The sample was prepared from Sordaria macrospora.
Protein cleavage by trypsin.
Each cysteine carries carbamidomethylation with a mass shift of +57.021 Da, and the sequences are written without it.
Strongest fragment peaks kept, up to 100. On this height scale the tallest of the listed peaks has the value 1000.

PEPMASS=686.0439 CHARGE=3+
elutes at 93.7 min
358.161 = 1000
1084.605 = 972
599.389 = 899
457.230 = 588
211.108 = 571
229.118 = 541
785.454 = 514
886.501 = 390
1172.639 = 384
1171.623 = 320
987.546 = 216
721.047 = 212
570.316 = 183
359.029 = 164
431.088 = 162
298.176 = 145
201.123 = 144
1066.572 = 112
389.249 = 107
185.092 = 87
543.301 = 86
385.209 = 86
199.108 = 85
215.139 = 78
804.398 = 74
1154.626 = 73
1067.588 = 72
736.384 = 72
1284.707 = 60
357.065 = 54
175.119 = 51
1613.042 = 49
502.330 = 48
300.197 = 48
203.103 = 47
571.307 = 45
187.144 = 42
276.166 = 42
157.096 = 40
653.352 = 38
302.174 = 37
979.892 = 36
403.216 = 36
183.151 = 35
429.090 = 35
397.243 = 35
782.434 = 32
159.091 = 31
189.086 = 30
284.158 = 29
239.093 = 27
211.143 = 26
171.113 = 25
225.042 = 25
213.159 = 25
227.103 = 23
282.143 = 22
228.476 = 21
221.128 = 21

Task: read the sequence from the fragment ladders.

The neutral mass is 2055.110 Da for the 3+ precursor at m/z 686.0439.

y ladder (C-terminus first), start = water + proton (19.018):
y1 175.119: +156.101 = R
y2 276.166: +101.047 = T
y3 389.249: +113.083 = L/I
y4 502.330: +113.081 = L/I
y5 599.389: +97.059 = P
y ion 785.454: +186.065 = tentatively W, or A + D, or E + G, order unknown
y ion 886.501: +101.047 = T
y ion 987.546: +101.045 = T
y ion 1084.605: +97.059 = P
y ion 1171.623: +87.018 = S
y ion 1284.707: +113.084 = L/I
From the last y ion to the whole peptide (MH+): 771.41 = an open gap

The b series goes from the N-terminus, and its starting value is a proton (1.007):
b2 229.118: +228.111 = tentatively D + L/I, or E + V, or M + P, order unknown
b3 358.161: +129.043 = E
b4 457.230: +99.069 = V
b5 570.316: +113.086 = L/I

Joining the ladders at b 570.316 and y 1284.707: 202.10 = maybe T + T

What the steps support is <228.111>EVL<202.10>LSPTT<186.065>PLLTR; they leave the rest open. Leu and Ile weigh the same, so both are written L.

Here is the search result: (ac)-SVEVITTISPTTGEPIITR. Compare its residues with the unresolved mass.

(ac)-SV weighs 228.111, for the gap of 228.111.
TT weighs 202.095, for the gap of 202.10.
GE weighs 186.064, for the gap of 186.065.
Peptide mass: 2055.110 Da (calculated).

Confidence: 99%
Labelled peaks: 175.119 -> y1 | 276.166 -> y2 | 389.249 -> y3 | 502.330 -> y4 | 599.389 -> y5 | 300.197 -> y5++ | 785.454 -> y7 | 886.501 -> y8 | 987.546 -> y9 | 1084.605 -> y10 | 1171.623 -> y11 | 1284.707 -> y12 | 229.118 -> b2 | 358.161 -> b3 | 457.230 -> b4 | 570.316 -> b5 | 1066.572 -> y10-H2O | 1067.588 -> y10-NH3 | 211.108 -> b2-H2O | 653.352 -> b6-H2O | 201.123 -> a2 | 157.096 -> int SP-CO | 171.113 -> int PT-CO | 183.151 -> int PI-CO | 185.092 -> int SP | 187.144 -> int IT-CO | 199.108 -> int PT | 203.103 -> int TT | 211.143 -> int PI | 213.159 -> int VI | 215.139 -> int IT | 227.103 -> int EP | 298.176 -> int ISP | 403.216 -> int TTIS